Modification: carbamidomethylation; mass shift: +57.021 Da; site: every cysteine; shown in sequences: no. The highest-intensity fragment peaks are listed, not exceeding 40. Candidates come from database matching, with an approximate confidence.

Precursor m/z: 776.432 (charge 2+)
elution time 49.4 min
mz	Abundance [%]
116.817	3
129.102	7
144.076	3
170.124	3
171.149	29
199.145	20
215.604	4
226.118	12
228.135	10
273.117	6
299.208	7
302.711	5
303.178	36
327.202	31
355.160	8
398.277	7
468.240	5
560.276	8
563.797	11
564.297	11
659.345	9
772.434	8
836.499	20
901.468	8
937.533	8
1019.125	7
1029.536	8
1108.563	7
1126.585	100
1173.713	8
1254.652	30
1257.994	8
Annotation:
| m/z | ion |
|---|---|
| 171.15 | a2 |
| 199.15 | b2 |
| 226.12 | internal-PQ |
| 228.14 | internal-VGA |
| 303.18 | y2 |
| 327.20 | internal-VVGA |
| 355.16 | internal-PQE |
| 560.28 | y5 |
| 563.80 | y10^2 |
| 564.30 | y10^2 iso1 |
| 659.35 | y6 |
| 772.43 | y7 |
| 901.47 | y8 |
| 1029.54 | y9 |
| 1108.56 | y10-18 |
| 1126.59 | y10 |
| 1254.65 | y12 |
Call: VVVGAPQEIVAAN(deam)QR (firm, 98%)
PTMs: deamidation on N13
Calculated monoisotopic mass: 1550.8417 Da
Bond coverage: 9 of 14
Source protein: Integrin alpha-M (ITGAM, P11215)
Measured neutral mass: 1550.849 Da
Order taken from the database: G4-A5, A11-N13, Q14-R15

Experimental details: Sample origin: Homo sapiens. Conditions of this sample: material: extracellular vesicles from monocyte-derived macrophages. Proteins were subjected to digestion with trypsin. Which fragmentation method? HCD.